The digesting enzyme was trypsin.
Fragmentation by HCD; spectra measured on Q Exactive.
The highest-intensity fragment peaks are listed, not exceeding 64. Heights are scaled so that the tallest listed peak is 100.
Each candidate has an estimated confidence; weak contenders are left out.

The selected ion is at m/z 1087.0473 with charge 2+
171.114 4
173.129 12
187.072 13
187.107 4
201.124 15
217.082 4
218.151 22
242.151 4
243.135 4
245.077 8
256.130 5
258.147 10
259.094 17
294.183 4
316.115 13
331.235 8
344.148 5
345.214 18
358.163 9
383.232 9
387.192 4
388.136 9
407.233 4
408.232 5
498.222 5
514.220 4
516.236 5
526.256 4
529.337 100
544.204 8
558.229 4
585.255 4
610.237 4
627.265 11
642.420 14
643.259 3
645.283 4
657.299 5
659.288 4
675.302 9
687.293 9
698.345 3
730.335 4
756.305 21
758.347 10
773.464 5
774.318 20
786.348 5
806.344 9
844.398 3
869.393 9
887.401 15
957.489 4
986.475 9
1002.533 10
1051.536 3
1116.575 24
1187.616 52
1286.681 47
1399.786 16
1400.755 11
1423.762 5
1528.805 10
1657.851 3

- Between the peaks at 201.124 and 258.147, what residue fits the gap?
  Gap: 57.023 | Match: glycine (G) | Residue mass: 57.021

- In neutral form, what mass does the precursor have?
  First m/z − 1.00728, then × 2: 2172.080 Da.

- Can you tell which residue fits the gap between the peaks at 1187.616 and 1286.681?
  The distance between the peaks is 99.065, which fits the residue mass of valine (V), 99.068.

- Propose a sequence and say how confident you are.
  SLGEEEEIVANNDMLPTIAK (near certain)

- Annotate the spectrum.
  171.114 → internal-LG
173.129 → a2
187.072 → internal-GE
201.124 → b2
218.151 → y2
243.135 → internal-EI
258.147 → b3
259.094 → internal-EE
316.115 → internal-GEE
331.235 → y3
383.232 → internal-PTIA
387.192 → b4
388.136 → internal-EEE
498.222 → b5-H2O
516.236 → b5
529.337 → y5
627.265 → b6-H2O
642.420 → y6
756.305 → b7-H2O
773.464 → y7
774.318 → b7
869.393 → b8-H2O
887.401 → b8
986.475 → b9
1002.533 → y9
1116.575 → y10
1187.616 → y11
1286.681 → y12
1528.805 → y14
1657.851 → y15

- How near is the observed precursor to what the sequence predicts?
  Since the calculated m/z is 1087.0383, the error works out to +8.3 ppm.